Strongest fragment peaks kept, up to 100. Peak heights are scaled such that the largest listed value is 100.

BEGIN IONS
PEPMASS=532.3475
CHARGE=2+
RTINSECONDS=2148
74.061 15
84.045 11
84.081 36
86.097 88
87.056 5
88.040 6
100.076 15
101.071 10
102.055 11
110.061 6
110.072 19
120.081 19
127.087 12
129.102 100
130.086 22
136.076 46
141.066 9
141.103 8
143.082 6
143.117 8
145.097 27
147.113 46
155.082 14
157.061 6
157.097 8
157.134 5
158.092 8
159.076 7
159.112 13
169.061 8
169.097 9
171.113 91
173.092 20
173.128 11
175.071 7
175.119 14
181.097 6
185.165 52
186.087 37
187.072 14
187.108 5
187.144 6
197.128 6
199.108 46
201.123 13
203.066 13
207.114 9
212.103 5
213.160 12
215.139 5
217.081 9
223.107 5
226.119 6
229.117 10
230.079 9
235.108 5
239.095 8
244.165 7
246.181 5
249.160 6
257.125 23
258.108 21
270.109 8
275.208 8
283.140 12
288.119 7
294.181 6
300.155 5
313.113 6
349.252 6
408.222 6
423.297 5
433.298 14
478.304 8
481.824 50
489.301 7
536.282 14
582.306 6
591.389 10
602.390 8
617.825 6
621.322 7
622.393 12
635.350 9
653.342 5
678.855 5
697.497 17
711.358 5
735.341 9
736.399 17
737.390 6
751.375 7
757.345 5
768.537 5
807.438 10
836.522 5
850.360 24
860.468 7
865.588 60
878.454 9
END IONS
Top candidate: TPPAPVLIKK [0.99]
Error: +0.3 ppm
Matched intensity: 42%
Neutral mass: 1062.680 Da
Labelled peaks: a1 (74.061) | imm(K-17) (84.081) | imm(L/I) (86.097) | y1-18 (129.102) | y1-17 (130.086) | y1 (147.113) | a2 (171.113) | b2-18 (181.097) | b2 (199.108) | y2 (275.208) | y6(2+) (349.252) | internal PVLI (423.297) | y8(2+) (433.298) | internal PAPVL (478.304) | y9(2+) (481.824) | internal PAPVLI (591.389) | y6 (697.497) | y7 (768.537) | y8 (865.588)

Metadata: Digestion enzyme: trypsin.